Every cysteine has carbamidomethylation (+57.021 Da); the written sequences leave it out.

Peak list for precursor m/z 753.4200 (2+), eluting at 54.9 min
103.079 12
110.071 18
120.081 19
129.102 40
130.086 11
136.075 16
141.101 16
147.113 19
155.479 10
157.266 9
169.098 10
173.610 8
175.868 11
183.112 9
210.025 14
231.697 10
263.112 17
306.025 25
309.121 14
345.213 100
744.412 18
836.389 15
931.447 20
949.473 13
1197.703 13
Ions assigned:
y1: 147.113
y3: 345.213
b2: 309.121
b8: 836.389
b9: 949.473
y1-18: 129.102
y1-17: 130.086
parent-18(2+): 744.412
imm. H: 110.071
Proposed peptide: (+42.01)-EHGGSIVNIIVPTK
Certainty: 40%

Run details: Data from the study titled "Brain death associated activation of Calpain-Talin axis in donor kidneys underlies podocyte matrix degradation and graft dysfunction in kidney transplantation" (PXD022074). The sample was sourced from Homo sapiens. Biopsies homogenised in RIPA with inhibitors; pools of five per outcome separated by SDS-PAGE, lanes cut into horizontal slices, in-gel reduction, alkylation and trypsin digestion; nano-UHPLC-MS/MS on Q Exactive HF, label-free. Recorded for this sample: run type: fraction series; material: kidney cortex biopsy, pooled; fraction: gel slice 17. Digestion: trypsin. Mass spectrometer used: Q Exactive HF.